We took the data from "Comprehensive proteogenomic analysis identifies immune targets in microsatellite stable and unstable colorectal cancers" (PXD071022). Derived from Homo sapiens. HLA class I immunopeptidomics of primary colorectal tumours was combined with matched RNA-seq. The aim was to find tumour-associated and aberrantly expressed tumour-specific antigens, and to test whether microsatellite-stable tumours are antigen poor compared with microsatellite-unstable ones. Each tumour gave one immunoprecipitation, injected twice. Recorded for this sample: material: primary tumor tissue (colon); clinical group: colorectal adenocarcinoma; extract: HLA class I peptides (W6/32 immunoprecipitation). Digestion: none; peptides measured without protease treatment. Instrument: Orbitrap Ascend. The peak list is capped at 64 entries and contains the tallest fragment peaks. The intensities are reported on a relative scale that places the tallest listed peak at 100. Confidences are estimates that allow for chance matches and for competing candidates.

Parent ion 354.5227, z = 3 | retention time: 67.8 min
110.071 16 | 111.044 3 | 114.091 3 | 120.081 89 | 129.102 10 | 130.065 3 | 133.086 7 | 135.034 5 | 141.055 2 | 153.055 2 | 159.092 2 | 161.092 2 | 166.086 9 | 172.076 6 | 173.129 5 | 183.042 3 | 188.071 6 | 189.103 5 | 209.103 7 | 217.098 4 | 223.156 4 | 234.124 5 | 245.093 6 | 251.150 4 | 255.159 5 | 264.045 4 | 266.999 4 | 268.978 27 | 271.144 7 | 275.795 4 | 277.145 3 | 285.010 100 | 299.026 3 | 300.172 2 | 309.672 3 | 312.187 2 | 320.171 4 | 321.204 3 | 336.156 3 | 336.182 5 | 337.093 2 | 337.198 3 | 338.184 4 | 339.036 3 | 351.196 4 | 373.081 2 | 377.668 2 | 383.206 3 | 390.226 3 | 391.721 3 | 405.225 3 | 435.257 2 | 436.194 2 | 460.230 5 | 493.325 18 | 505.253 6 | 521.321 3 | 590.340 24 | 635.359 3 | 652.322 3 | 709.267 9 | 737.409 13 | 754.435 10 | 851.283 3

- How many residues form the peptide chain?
  Residues: 9.

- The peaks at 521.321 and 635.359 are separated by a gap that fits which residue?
  The gap is 114.038, which matches asparagine (N), residue mass 114.043.

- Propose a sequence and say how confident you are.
  HAKAINFNF
How sure: 0.98

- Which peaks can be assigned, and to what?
    166.086 y1 +F
  209.103 b2 +HA
  337.198 b3 +K
  521.321 b5 +AI
  635.359 b6 +N
  391.721 b7++ +F
  320.171 b3-NH3
  390.226 b4-H2O
  309.672 b6-NH3++
  383.206 b7-NH3++
  493.325 a5
  110.071 Imm-H
  120.081 Imm-F